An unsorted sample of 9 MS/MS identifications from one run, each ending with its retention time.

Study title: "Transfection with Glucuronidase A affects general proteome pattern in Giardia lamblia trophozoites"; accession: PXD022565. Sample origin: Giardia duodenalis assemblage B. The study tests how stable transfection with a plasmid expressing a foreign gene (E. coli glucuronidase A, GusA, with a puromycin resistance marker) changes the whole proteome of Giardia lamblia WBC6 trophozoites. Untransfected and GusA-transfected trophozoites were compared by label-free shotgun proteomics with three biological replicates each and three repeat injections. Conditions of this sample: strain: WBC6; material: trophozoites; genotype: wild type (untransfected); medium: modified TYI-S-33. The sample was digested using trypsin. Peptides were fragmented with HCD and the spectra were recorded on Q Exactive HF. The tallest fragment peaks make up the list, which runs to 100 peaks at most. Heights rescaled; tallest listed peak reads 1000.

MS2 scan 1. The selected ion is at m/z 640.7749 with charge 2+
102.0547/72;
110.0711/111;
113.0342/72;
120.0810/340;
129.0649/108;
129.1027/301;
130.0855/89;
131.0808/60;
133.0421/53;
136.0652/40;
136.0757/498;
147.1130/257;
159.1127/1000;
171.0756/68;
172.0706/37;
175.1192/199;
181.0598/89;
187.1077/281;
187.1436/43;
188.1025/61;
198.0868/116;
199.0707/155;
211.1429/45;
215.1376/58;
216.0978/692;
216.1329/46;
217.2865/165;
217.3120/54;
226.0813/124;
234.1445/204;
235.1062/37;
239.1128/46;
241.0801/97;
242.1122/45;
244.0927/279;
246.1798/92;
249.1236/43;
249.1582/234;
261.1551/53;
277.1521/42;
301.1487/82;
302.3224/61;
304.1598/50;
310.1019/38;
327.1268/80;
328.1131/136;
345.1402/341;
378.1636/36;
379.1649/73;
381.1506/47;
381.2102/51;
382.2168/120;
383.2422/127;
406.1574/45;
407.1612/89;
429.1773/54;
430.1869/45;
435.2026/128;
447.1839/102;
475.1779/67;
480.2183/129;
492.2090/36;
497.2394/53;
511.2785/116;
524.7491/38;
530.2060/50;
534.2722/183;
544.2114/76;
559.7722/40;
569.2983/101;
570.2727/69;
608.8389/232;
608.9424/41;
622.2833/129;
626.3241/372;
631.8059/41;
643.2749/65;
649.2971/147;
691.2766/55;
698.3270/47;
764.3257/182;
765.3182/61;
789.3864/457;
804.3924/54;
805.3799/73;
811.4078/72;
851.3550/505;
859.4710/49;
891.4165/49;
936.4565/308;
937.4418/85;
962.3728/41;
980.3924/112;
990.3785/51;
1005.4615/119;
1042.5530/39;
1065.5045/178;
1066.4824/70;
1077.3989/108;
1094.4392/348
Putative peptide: SVNESDDVMER (confidence 99%)
Peak labels:
175.12 y1
304.16 y2
435.20 y3
534.27 y4
649.30 y5
764.33 y6
851.36 y7
980.39 y8
1094.44 y9
187.11 b2
301.15 b3
430.19 b4
962.37 y8-H2O
1077.40 y9-NH3
159.11 a2
102.05 imm E
Recorded at 18.6 min

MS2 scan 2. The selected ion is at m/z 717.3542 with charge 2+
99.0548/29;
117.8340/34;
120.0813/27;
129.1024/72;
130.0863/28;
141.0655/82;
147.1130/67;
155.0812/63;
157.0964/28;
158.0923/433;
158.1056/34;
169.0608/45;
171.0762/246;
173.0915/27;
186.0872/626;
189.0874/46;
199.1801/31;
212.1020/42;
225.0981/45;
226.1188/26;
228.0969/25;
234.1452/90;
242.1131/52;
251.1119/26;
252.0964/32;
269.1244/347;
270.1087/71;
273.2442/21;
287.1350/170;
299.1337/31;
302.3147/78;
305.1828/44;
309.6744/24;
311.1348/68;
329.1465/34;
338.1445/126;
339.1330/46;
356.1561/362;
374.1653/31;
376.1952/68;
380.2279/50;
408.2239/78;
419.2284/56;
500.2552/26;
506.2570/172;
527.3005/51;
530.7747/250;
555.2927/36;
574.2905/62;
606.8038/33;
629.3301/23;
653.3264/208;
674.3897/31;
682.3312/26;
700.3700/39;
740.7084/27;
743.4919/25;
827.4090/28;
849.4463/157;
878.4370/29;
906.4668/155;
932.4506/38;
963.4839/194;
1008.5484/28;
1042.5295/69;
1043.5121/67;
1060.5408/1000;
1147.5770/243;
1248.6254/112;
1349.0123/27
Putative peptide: NATSPGGPVFSNASK (confidence 99%)
Peak labels:
147.11 y1
234.15 y2
305.18 y3
419.23 y4
506.26 y5
653.33 y6
849.45 y8
906.47 y9
963.48 y10
1060.54 y11
530.77 y11(2+)
1147.58 y12
574.29 y12(2+)
1248.63 y13
186.09 b2
287.14 b3
374.17 b4
129.10 y1-H2O
130.09 y1-NH3
1042.53 y11-H2O
1043.51 y11-NH3
169.06 b2-NH3
269.12 b3-H2O
270.11 b3-NH3
356.16 b4-H2O
158.09 a2
155.08 int(PG)
171.08 int(TS-H2O)
173.09 int(AT)
189.09 int(TS)
212.10 int(PGG)
242.11 int(SPG)
299.13 int(SPGG)
408.22 int(PGGPV)
555.29 int(PGGPVF)
120.08 imm F
Recorded at 23.2 min

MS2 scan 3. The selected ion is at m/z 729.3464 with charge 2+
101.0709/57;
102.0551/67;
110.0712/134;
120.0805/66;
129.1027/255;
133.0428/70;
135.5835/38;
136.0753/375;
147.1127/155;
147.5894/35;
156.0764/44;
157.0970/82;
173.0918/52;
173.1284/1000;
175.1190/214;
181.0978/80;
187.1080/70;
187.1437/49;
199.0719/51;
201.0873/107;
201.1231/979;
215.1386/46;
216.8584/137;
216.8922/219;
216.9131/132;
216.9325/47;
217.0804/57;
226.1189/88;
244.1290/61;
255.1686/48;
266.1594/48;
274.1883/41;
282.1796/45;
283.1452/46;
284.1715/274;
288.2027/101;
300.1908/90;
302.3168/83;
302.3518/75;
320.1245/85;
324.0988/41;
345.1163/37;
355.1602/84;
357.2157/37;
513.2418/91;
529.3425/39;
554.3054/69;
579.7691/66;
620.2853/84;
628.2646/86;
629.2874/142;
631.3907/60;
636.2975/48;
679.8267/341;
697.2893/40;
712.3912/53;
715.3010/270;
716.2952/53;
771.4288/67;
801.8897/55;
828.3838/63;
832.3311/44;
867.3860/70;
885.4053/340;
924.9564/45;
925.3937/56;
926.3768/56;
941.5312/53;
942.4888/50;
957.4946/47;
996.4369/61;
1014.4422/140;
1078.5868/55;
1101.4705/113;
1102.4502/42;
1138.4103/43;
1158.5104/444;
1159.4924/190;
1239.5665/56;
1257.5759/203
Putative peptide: SIVGSEGLSDNDHK (confidence 99%)
Peak labels:
147.11 y1
284.17 y2
513.24 y4
628.26 y5
715.30 y6
828.38 y7
885.41 y8
1014.44 y9
1101.47 y10
1158.51 y11
1257.58 y12
629.29 y12(2+)
201.12 b2
300.19 b3
357.22 b4
129.10 y1-H2O
266.16 y2-H2O
697.29 y6-H2O
867.39 y8-H2O
996.44 y9-H2O
1239.57 y12-H2O
620.29 y12-H2O(2+)
282.18 b3-H2O
173.13 a2
157.10 int(VG)
199.07 int(SE-H2O)
217.08 int(SE)
226.12 int(VGS-H2O)
244.13 int(VGS)
102.06 imm E
110.07 imm H
Recorded at 19.5 min

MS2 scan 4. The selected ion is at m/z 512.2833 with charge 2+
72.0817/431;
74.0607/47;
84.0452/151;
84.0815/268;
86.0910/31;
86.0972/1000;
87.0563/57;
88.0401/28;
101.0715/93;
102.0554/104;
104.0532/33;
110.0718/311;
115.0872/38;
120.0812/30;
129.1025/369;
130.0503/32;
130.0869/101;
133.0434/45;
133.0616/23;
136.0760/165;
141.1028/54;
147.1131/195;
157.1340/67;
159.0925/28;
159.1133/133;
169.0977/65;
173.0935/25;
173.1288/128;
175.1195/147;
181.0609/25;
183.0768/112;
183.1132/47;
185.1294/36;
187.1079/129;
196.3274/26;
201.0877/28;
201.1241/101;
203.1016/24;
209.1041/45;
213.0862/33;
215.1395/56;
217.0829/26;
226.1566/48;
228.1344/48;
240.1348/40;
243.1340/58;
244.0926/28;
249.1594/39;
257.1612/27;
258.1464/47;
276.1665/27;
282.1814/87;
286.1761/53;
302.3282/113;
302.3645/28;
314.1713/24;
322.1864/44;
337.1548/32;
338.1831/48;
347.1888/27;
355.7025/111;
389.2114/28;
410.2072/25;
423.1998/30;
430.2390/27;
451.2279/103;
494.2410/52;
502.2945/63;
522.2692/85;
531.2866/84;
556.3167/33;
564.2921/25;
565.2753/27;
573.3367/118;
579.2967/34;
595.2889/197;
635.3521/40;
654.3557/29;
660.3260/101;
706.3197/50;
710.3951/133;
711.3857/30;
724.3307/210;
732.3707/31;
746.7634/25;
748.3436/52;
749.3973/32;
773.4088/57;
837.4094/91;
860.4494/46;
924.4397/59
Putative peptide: [Acetyl]-SAIHALNQK (confidence 99%)
Peak labels:
147.11 y1
389.21 y3
502.29 y4
573.34 y5
710.40 y6
355.70 y6(2+)
130.05 b1
201.09 b2
314.17 b3
451.23 b4
522.27 b5
635.35 b6
749.40 b7
129.10 y1-H2O
130.09 y1-NH3
257.16 y2-H2O
258.15 y2-NH3
556.32 y5-NH3
347.19 y6-NH3(2+)
183.08 b2-H2O
732.37 b7-NH3
102.06 a1
173.09 a2
286.18 a3
322.19 int(AIH)
84.05 imm Q-NH3
84.08 imm K-NH3
86.10 imm L/I
87.06 imm N
101.07 imm Q
110.07 imm H
Likely also present: VSLETAM[Oxidation]TR/2 at m/z 512.26, with y1 175.12, b2 187.11, y2 276.17, y3 423.20, y4 494.24, y5 595.29, y6 724.33, y7 837.41
Recorded at 22.2 min

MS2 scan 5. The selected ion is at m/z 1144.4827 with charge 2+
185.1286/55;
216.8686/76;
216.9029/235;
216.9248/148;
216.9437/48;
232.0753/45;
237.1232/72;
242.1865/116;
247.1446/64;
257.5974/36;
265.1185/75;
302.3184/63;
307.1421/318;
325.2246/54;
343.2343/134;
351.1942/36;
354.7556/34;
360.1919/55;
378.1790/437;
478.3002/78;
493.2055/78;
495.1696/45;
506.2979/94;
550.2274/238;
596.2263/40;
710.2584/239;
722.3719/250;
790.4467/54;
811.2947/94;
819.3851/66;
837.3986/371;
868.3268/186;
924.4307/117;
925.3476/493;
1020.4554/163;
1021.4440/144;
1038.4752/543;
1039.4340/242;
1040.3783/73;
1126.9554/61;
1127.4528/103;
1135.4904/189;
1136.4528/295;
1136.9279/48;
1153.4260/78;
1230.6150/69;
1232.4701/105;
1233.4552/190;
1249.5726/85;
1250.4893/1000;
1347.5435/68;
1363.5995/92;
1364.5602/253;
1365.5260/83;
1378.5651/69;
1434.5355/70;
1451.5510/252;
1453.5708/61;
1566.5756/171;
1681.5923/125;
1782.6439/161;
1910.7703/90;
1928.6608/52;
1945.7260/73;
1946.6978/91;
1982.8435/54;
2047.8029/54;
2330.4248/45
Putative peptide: KLTYTDDSNPNNGGTC[Carbamidomethyl]GDAC[Carbamidomethyl]K (confidence 99%)
Peak labels:
307.14 y2
378.18 y3
493.21 y4
550.23 y5
710.26 y6
811.29 y7
868.33 y8
925.35 y9
1153.43 y11
1250.49 y12
1451.55 y14
1566.58 y15
1681.59 y16
1782.64 y17
1945.73 y18
242.19 b2
343.23 b3
506.30 b4
722.37 b6
837.40 b7
924.43 b8
1038.48 b9
1249.57 b11
1363.60 b12
1910.77 b18
1232.47 y12-H2O
1233.46 y12-NH3
1434.54 y14-NH3
325.22 b3-H2O
819.39 b7-H2O
1020.46 b9-H2O
1021.44 b9-NH3
478.30 a4
1135.49 prec-H2O(2+)
232.08 int(AC[Carbamidomethyl])
237.12 int(TY-CO)
265.12 int(TY)
495.17 int(YTDD)
Recorded at 17.6 min

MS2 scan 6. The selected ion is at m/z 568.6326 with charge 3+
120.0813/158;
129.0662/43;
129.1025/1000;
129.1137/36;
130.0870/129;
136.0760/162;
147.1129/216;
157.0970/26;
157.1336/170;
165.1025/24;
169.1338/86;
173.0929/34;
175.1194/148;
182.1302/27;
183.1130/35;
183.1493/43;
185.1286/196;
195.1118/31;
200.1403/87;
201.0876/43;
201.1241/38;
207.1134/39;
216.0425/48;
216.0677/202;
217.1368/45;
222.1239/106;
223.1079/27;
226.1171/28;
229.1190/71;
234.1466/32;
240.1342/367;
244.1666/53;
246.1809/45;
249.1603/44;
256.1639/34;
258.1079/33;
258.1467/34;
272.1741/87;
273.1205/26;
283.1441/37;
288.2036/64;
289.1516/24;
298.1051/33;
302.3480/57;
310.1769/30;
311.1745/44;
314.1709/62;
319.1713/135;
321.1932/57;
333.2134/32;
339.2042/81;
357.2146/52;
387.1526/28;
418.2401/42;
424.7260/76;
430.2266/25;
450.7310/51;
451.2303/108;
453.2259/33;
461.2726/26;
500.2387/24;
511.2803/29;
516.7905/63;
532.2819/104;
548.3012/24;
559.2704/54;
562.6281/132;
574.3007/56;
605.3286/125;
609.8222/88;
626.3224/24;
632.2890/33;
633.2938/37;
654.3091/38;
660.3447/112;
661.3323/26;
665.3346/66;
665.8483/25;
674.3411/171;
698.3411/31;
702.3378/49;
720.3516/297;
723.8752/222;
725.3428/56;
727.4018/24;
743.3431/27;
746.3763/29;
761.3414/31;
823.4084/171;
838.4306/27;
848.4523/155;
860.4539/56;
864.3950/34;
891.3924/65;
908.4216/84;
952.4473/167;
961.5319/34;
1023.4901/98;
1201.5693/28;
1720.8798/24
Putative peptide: EKVEADALKDGSGASVK (confidence 99%)
Peak labels:
147.11 y1
246.18 y2
333.21 y3
461.27 y5
548.30 y6
605.33 y7
720.35 y8
848.45 y9
424.73 y9(2+)
961.53 y10
516.79 y11(2+)
574.30 y12(2+)
609.82 y13(2+)
674.34 y14(2+)
723.88 y15(2+)
258.15 b2
357.21 b3
129.10 y1-H2O
130.09 y1-NH3
702.34 y8-H2O
665.33 y14-H2O(2+)
240.13 b2-H2O
339.20 b3-H2O
654.31 b6-H2O
725.34 b7-H2O
838.43 b8-H2O
562.63 prec-H2O(3+)
258.11 int(ADA)
273.12 int(GSGA)
387.15 int(EADA)
Recorded at 18.4 min

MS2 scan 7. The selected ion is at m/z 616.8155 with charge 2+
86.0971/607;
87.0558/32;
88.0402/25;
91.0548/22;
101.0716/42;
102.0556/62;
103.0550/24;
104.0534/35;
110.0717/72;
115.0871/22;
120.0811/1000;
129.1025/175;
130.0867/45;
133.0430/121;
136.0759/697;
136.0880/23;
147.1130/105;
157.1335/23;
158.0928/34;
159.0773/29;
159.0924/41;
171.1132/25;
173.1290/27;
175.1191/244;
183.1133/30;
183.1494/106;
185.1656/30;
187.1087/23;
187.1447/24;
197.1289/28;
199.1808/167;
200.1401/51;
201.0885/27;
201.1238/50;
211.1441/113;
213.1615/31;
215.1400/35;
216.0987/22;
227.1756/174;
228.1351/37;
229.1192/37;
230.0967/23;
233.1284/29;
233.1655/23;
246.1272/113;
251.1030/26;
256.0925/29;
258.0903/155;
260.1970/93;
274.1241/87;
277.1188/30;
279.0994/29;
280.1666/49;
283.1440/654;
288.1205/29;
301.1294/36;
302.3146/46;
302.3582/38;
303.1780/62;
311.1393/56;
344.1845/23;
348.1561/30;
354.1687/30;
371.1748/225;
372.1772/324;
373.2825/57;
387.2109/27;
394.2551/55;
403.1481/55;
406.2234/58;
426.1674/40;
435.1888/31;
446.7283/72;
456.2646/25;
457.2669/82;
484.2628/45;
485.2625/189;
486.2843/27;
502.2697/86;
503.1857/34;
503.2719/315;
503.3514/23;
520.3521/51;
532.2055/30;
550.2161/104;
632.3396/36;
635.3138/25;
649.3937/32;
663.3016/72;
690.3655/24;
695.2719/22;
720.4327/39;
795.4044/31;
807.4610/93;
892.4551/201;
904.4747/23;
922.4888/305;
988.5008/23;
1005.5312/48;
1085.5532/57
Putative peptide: FYDSAEFILK (confidence 99%)
Peak labels:
147.11 y1
260.20 y2
373.28 y3
520.35 y4
649.39 y5
720.43 y6
807.46 y7
922.49 y8
1085.55 y9
311.14 b2
426.17 b3
129.10 y1-H2O
130.09 y1-NH3
904.47 y8-H2O
695.27 b6-H2O
283.14 a2
159.08 int(SA)
199.18 int(IL-CO)
201.09 int(AE)
227.18 int(IL)
251.10 int(YD-CO)
277.12 int(EF)
279.10 int(YD)
288.12 int(SAE)
348.16 int(AEF)
403.15 int(DSAE)
435.19 int(SAEF)
86.10 imm L/I
88.04 imm D
102.06 imm E
120.08 imm F
136.08 imm Y
Recorded at 41.9 min

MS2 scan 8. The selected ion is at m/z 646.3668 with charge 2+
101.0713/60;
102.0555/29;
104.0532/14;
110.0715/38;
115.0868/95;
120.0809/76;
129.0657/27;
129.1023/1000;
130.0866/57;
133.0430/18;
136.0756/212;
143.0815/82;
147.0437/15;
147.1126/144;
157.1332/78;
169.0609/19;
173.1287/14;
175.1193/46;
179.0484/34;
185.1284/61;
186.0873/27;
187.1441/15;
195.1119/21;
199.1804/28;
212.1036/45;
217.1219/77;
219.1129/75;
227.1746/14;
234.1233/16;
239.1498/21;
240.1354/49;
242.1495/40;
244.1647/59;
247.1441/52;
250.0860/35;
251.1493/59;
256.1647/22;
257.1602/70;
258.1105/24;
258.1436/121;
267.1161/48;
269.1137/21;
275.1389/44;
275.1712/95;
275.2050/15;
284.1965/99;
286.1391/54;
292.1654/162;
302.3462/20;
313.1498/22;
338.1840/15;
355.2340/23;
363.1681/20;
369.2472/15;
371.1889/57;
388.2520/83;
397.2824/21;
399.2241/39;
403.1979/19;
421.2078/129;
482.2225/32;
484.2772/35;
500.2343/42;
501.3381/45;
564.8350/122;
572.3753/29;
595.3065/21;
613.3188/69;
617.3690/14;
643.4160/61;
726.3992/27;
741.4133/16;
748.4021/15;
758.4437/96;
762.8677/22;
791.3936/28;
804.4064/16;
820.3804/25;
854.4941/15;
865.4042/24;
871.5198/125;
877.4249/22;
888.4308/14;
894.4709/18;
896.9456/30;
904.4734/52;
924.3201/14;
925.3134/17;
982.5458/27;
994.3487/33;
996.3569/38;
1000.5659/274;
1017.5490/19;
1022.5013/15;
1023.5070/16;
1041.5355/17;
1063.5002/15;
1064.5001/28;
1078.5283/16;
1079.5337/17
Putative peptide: YKELDAALIQK (confidence 99%)
Peak labels:
147.11 y1
275.17 y2
388.25 y3
501.34 y4
572.38 y5
643.42 y6
758.44 y7
871.52 y8
1000.57 y9
564.84 y10(2+)
292.17 b2
421.21 b3
791.39 b7
904.47 b8
129.10 y1-H2O
130.09 y1-NH3
257.16 y2-H2O
258.14 y2-NH3
741.41 y7-NH3
854.49 y8-NH3
982.55 y9-H2O
275.14 b2-NH3
403.20 b3-H2O
256.16 int(AAL)
258.11 int(DAA)
355.23 int(LIQ)
369.25 int(AALI)
371.19 int(LDAA)
101.07 imm Q
102.06 imm E
136.08 imm Y
Recorded at 28.8 min

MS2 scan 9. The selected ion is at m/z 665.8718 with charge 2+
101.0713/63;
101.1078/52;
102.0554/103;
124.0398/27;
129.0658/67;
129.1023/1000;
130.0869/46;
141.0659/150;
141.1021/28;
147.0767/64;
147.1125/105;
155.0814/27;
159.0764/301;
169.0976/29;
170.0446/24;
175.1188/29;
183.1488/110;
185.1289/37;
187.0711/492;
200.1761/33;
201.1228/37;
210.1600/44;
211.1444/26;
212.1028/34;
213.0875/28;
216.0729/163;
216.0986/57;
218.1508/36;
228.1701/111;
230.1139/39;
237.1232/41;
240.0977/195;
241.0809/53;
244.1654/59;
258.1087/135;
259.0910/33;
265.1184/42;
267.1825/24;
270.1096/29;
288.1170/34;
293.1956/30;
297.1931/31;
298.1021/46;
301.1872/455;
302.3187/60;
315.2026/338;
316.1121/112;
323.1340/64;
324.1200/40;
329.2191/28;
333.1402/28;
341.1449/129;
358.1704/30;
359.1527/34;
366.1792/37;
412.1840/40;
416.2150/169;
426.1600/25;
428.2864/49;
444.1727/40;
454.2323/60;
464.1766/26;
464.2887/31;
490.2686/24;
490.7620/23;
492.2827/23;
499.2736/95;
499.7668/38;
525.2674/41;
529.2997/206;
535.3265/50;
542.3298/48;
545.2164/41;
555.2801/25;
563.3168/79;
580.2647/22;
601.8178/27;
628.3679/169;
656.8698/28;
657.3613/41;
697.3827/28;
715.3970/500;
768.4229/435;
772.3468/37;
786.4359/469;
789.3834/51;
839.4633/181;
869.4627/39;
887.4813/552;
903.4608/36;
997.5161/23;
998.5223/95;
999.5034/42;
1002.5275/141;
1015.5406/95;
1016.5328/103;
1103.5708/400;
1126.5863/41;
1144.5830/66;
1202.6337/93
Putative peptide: KVTYAPENLPAK (confidence 99%)
Peak labels:
147.11 y1
218.15 y2
315.20 y3
428.29 y4
542.33 y5
768.42 y7
839.46 y8
1002.53 y9
1103.57 y10
1202.63 y11
601.82 y11(2+)
228.17 b2
329.22 b3
492.28 b4
563.32 b5
903.46 b8
1016.53 b9
129.10 y1-H2O
130.09 y1-NH3
201.12 y2-NH3
297.19 y3-H2O
210.16 b2-H2O
211.14 b2-NH3
998.52 b9-H2O
999.50 b9-NH3
499.77 b9-H2O(2+)
101.11 a1
200.18 a2
464.29 a4
535.33 a5
656.87 prec-H2O(2+)
657.36 prec-NH3(2+)
323.13 int(PEN-H2O)
341.14 int(PEN)
412.18 int(APEN)
454.23 int(PENL)
102.06 imm E
Likely also present: GEEQTASVIDGPK/2 at m/z 665.82, with b2 187.07, y2 244.17, y3 301.19, b3 316.11, y4 416.22, b4 444.17, y5 529.30, b5 545.22, y6 628.37, y7 715.40, y8 786.44, y9 887.48, y10 1015.54, y11 1144.58
Recorded at 22.2 min